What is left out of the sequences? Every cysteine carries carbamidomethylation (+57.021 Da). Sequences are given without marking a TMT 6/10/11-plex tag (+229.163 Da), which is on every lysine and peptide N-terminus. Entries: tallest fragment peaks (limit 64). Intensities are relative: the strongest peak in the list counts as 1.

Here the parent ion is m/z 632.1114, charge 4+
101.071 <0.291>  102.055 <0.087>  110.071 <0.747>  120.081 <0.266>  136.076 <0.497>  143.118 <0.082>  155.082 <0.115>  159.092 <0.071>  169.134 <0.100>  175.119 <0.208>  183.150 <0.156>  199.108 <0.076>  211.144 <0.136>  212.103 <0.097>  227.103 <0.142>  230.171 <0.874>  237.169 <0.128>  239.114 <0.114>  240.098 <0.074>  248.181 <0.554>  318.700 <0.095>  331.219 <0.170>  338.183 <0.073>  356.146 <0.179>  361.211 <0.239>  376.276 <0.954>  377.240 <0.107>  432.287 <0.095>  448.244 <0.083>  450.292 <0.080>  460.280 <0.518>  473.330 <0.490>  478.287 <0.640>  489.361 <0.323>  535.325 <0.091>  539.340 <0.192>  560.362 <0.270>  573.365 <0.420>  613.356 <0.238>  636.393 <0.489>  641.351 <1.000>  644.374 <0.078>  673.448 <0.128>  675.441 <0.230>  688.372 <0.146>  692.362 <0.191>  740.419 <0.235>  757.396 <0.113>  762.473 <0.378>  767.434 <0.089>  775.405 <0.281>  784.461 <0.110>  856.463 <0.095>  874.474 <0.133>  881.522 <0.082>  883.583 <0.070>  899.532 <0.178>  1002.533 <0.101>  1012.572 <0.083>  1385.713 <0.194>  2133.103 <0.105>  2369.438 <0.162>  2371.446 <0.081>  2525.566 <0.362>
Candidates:
#1 ELSESVQQQSTPVPLISPK, probability 0.99
Elemental formula: C106[13C]8H191N25[15N]2O36 | Theoretical neutral mass: 2524.4154 Da | Error: +0.4 ppm | Share of listed intensity explained: 28% | From protein: MYND-type zinc finger-containing chromatin reader ZMYND8 (ZMYND8, Q9ULU4) | Species: Homo sapiens
Peak assignments: 101.071: imm Q; 102.055: imm E; 230.171: cleaved tag; 237.169: y(2)++; 331.219: a(1); 376.276: y(1); 473.330: y(2); 560.362: y(3); 673.448: y(4); 688.372: b(4); 757.396: b(5)-H2O; 775.405: b(5); 856.463: b(6)-H2O; 874.474: b(6); 883.583: y(6); 1002.533: b(7)

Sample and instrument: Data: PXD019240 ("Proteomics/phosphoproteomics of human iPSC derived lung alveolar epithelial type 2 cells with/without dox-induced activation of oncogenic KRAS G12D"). Taxonomy: Homo sapiens. Recorded for this sample: strain: iPSC line with NKX2-1 GFP and SFTPC tdTomato reporters; material: iPSC-derived alveolar epithelial type 2 cells; genotype: doxycycline-inducible KRAS G12D in AAVS1; extract: whole proteome; tmt mix: doxycycline vs vehicle. The protease used was trypsin. Instrument: Q Exactive HF-X. Fragments with a clear isotope pattern were recalculated as singly charged ions.